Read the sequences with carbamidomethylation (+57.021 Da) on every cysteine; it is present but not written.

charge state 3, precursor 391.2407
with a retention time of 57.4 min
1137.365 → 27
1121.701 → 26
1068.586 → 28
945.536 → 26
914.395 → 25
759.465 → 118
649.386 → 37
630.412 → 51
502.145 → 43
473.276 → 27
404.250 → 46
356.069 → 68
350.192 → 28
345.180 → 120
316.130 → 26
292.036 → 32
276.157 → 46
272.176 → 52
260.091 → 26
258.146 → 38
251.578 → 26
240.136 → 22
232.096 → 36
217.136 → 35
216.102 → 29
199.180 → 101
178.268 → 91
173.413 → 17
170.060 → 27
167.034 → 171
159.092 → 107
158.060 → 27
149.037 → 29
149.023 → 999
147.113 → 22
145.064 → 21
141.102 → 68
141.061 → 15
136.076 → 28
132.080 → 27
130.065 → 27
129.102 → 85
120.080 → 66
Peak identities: 147.113 y1, 276.157 y2, 404.250 y3, 630.412 y5, 759.465 y6, 945.536 y7, 473.276 y7^2, 129.102 y1-H2O, 258.146 y2-H2O, 199.180 a2, 159.092 imm(W)
Plausible peptides: {"IIWELIKEK": "very strong"}
Modifications: none
Formula: C57H94N12O14
Theoretical neutral mass: 1170.7012 Da
Precursor error: -0.8 ppm
Share of listed intensity explained: 22%
Bond coverage: 6 of 8
Protein: Isocitrate dehydrogenase [NADP] cytoplasmic (Idh1, O88844)
Precursor neutral mass: 1170.700 Da

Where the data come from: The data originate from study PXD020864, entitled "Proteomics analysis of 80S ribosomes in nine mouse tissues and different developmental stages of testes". In terms of species, the sample is from Mus musculus. Conditions of this sample: material: brain; time: adult; extract: 80S ribosome (monosome) proteins. Proteins were proteolysed with trypsin. Spectra were recorded on Orbitrap Fusion Lumos using HCD fragmentation.